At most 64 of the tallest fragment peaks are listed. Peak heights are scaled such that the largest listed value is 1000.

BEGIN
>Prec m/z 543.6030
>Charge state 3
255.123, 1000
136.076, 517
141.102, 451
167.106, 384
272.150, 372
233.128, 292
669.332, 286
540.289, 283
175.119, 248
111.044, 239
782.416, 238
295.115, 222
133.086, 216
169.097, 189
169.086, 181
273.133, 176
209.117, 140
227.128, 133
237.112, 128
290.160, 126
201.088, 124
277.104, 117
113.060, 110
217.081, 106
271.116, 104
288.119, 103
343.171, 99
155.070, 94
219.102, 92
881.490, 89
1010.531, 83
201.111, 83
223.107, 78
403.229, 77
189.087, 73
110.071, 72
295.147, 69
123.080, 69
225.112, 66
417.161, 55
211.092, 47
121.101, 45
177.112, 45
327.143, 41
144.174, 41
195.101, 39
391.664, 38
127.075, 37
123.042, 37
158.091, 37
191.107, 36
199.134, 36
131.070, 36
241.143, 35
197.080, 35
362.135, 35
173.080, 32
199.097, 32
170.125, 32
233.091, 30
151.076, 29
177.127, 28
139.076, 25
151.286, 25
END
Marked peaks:
- imm. H, 110.071
- imm. Y, 136.076
- a2, 141.102
- y1-NH3, 158.091
- b2, 169.097
- y1, 175.119
- int. SEA, 288.119
- y3, 403.229
- int. SEAE, 417.161
- y4, 540.289
- y5, 669.332
- y6, 782.416
- y7, 881.490
- y8, 1010.531
Best hit: APYSEAEVIEHLDR (99%)
Mods: none | Formula: C71H109N19O25 | Calculated mass: 1627.7842 Da | Bonds covered: 8 of 13 | Observed mass: 1627.787 Da

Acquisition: Organism(s): Synechococcus elongatus PCC 7942 = FACHB-805. Experimental condition: strain: PCC 7942; material: cells; genotype: sucrose export strain (CscB-SPS); extract: streptavidin-enriched biotinylated proteins; comparison: ManS-APEX2 bait versus parent strain without fusion. The proteins were cleaved with trypsin. What were the spectra measured on? Q Exactive. Fragment peaks have been charge-reduced to 1+ wherever their charge could be determined.